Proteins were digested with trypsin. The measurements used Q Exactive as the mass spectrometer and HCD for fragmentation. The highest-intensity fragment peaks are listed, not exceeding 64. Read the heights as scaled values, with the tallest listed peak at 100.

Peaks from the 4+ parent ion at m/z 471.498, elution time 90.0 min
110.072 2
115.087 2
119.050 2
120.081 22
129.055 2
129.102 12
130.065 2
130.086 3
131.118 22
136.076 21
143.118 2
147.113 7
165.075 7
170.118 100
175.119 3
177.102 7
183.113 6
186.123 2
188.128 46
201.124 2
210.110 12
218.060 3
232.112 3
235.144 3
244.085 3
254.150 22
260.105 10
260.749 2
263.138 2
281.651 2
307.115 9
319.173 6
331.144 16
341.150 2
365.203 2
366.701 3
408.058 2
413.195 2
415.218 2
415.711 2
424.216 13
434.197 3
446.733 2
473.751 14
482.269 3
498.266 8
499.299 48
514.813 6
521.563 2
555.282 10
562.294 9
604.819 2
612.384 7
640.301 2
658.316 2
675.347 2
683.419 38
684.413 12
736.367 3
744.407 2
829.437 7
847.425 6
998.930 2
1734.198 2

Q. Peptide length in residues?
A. It contains 17 residues.

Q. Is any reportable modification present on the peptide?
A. No, none to report.

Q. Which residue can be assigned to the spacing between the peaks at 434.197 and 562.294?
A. Observed difference: 128.097. Matching residue: lysine (K). Residue mass: 128.095.

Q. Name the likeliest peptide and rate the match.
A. VKDFANVYVDAVKDSGR
Chance of being right: 99%

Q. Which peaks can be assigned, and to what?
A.
| m/z | ion |
|---|---|
| 120.08 | imm F |
| 136.08 | imm Y |
| 175.12 | y1 |
| 281.65 | y5²⁺ |
| 319.17 | y3 |
| 366.70 | y7²⁺ |
| 424.22 | y8²⁺ |
| 434.20 | y4 |
| 446.73 | y16⁴⁺ |
| 473.75 | y9²⁺ |
| 555.28 | y10²⁺ |
| 562.29 | y5 |
| 604.82 | y11²⁺ |
| 658.32 | b6-NH3 |
| 675.35 | b6 |
| 847.43 | y8 |